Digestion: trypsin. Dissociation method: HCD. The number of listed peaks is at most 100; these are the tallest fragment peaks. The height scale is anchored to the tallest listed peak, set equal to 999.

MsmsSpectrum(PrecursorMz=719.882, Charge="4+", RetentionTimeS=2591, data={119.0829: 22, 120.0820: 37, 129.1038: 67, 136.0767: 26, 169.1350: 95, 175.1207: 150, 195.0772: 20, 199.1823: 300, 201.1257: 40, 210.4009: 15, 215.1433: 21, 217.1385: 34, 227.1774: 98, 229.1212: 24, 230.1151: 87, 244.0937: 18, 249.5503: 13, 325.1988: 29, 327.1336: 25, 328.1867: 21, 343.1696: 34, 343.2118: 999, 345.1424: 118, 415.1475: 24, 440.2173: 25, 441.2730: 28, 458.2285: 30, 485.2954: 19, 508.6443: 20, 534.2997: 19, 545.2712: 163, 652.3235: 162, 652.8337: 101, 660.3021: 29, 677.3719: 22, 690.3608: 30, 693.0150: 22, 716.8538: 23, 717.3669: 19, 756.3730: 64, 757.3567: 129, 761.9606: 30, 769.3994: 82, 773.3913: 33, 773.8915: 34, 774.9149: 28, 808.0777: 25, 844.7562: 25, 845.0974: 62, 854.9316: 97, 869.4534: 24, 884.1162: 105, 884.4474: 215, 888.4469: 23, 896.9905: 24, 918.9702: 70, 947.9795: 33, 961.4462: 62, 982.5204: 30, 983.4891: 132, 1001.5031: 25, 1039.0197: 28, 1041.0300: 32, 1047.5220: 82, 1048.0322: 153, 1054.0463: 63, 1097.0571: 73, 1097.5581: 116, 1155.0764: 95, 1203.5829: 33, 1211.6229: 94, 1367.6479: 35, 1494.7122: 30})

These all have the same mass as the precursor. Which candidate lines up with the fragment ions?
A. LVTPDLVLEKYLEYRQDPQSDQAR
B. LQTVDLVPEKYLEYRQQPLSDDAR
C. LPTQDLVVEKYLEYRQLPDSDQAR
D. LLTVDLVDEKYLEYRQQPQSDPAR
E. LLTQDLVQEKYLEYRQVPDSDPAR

E; LLTQDLVQEKYLEYRQVPDSDPAR. Matched b and y ion counts: 1 for A, 2 for B, 1 for C, 7 for D and 17 for E.

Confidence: firm, 99%
Fragment matches: 136.0767 Imm-Y, 175.1207 y1, 199.1823 a2, 201.1257 DL-CO internal, 227.1774 b2, 229.1212 DL internal, 230.1151 TQ internal, 244.0937 QD internal, 325.1988 y3-H2O, 327.1336 TQD-H2O internal, 328.1867 DLV internal, 343.2118 y3, 345.1424 TQD internal, 415.1475 PDSD internal, 440.2173 y4-H2O, 458.2285 y4, 534.2997 EKYL internal, 545.2712 y5, 652.3235 y11++, 660.3021 y6, 716.8538 y12++, 757.3567 y7, 769.3994 y19+++, 773.3913 y13++, 773.8915 y13++ isotope, 854.9316 y14++, 884.1162 y22+++, 884.4474 y22+++ isotope, 918.9702 y15++, 983.4891 y16++, 1039.0197 y17-NH3++, 1047.5220 y17++, 1048.0322 y17++ isotope, 1097.0571 y18++, 1097.5581 y18++ isotope